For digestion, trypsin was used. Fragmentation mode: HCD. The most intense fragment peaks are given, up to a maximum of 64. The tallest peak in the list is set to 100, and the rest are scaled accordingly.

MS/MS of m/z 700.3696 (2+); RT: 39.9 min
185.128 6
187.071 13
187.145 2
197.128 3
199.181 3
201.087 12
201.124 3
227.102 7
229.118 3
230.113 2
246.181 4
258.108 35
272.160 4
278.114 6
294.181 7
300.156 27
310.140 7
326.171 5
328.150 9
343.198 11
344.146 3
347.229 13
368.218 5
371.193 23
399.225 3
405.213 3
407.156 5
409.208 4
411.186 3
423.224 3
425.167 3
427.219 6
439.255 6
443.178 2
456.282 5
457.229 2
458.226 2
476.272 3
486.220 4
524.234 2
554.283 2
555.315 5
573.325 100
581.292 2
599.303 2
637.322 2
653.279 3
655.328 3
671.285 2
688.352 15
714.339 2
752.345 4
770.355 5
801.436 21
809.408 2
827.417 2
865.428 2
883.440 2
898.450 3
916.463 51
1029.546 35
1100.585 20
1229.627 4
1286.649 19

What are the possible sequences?
IGEALDLDPETVK, 99%

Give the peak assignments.
246.181: y2, 347.229: y3, 476.272: y4, 573.325: y5, 688.352: y6, 801.436: y7, 916.463: y8, 1029.546: y9, 1100.585: y10, 1229.627: y11, 1286.649: y12, 300.156: b3, 371.193: b4, 599.303: b6, 827.417: b8, 555.315: y5-H2O, 898.450: y8-H2O, 581.292: b6-H2O, 809.408: b8-H2O, 272.160: a3, 343.198: a4, 185.128: internal AL, 187.071: internal GE, 201.087: internal EA, 201.124: internal TV, 227.102: internal PE, 229.118: internal LD, 258.108: internal GEA, 310.140: internal PET-H2O, 326.171: internal LDP, 328.150: internal PET, 344.146: internal DLD, 427.219: internal PETV, 443.178: internal DPET, 457.229: internal LDLD

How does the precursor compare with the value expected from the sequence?
The expected m/z is 700.3694, making the error +0.3 ppm.